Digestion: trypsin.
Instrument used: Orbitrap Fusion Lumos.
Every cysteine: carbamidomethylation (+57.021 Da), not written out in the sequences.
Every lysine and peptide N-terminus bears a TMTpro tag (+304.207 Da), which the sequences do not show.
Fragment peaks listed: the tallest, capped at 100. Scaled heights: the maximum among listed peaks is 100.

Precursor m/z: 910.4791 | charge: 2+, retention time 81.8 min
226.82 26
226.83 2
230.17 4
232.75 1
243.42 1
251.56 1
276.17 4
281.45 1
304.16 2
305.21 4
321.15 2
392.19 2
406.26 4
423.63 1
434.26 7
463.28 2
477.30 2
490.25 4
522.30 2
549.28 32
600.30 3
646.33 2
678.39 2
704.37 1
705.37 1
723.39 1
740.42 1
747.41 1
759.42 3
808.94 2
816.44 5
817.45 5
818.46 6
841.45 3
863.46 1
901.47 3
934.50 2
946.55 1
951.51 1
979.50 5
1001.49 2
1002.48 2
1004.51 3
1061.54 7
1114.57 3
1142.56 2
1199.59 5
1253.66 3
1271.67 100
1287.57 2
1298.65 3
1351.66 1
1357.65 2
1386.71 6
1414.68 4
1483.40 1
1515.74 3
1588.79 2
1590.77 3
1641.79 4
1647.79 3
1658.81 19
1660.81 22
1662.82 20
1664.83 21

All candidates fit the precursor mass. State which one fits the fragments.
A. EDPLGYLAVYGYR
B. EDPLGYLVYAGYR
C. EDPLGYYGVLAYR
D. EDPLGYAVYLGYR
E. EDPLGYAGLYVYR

C - EDPLGYYGVLAYR. Per candidate, the matched b and y ions number 11 for A, 11 for B, 16 for C, 11 for D and 11 for E.

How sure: 99%
Labelled peaks: cleaved tag = 305.21, y2-NH3 = 321.15, y3-NH3 = 392.19, a1 = 406.26, b1 = 434.26, y4 = 522.30, b2 = 549.28, b3 = 646.33, y6 = 678.39, b4 = 759.42, b5 = 816.44, y7 = 841.45, p-H2O++ = 901.47, a6 = 951.51, b6 = 979.50, y8 = 1004.51, y9 = 1061.54, a7 = 1114.57, b7 = 1142.56, b8 = 1199.59, y11 = 1271.67, b9 = 1298.65, y12 = 1386.71